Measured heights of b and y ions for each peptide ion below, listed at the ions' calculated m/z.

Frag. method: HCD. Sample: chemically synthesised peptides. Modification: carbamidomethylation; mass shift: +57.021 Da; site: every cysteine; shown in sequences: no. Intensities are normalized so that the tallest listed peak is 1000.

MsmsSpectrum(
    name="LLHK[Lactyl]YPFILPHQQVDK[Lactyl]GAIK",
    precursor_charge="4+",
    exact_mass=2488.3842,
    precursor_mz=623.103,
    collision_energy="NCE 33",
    msms={147.113: (109, "y1"), 227.175: (46, "b2"), 260.197: (82, "y2"), 282.679: (12, "b4 2+"), 331.234: (13, "y3"), 364.211: (69, "b5 2+"), 364.234: (125, "b3"), 388.255: (79, "y4"), 401.737: (9, "y7 2+"), 412.737: (181, "b6 2+"), 486.271: (46, "b7 2+"), 542.813: (13, "b8 2+"), 564.350: (264, "b4"), 588.333: (31, "y15 3+"), 588.372: (168, "y5"), 598.325: (445, "y10 2+"), 646.852: (1000, "y11 2+"), 703.394: (378, "y12 2+"), 703.398: (378, "y6"), 727.414: (504, "b5"), 759.936: (188, "y13 2+"), 802.467: (96, "y7"), 824.466: (36, "b6"), 833.470: (114, "y14 2+"), 881.996: (105, "y15 2+"), 930.525: (111, "y8"), 963.528: (9, "y16 2+"), 971.535: (188, "b7"), 1058.584: (236, "y9"), 1084.619: (85, "b8"), 1195.643: (89, "y10"), 1292.696: (257, "y11"), 1405.780: (15, "y12")}
)

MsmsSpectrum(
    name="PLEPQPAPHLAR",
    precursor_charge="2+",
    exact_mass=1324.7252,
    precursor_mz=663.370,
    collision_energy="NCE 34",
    msms={175.119: (40, "y1"), 211.144: (16, "b2"), 246.156: (3, "y2"), 340.187: (5, "b3"), 558.301: (6, "y10 2+"), 593.352: (4, "y5"), 664.389: (1000, "y6"), 761.442: (7, "y7"), 986.553: (3, "y9"), 1115.596: (63, "y10")}
)

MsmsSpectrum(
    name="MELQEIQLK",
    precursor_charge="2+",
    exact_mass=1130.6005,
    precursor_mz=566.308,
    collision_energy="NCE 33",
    msms={147.113: (136, "y1"), 260.197: (174, "y2"), 261.090: (1000, "b2"), 374.174: (115, "b3"), 379.724: (14, "y6 2+"), 388.255: (238, "y3"), 436.266: (19, "y7 2+"), 501.340: (287, "y4"), 502.233: (19, "b4"), 630.382: (468, "y5"), 631.276: (32, "b5"), 744.360: (10, "b6"), 758.441: (436, "y6"), 871.525: (777, "y7"), 1000.567: (286, "y8")}
)

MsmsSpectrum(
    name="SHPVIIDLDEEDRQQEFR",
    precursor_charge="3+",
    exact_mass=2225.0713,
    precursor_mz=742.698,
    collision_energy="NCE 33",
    msms={175.119: (274, "y1"), 225.098: (714, "b2"), 322.151: (35, "b3"), 322.187: (124, "y2"), 489.741: (54, "y7 2+"), 579.289: (60, "y4"), 618.784: (134, "y9 2+"), 732.839: (202, "y11 2+"), 762.414: (35, "b7"), 790.353: (58, "y12 2+"), 846.895: (89, "y13 2+"), 863.448: (70, "y6"), 903.437: (227, "y14 2+"), 952.953: (69, "b16 2+"), 952.971: (69, "y15 2+"), 978.475: (70, "y7"), 1001.497: (1000, "y16 2+"), 1026.487: (235, "b17 2+")}
)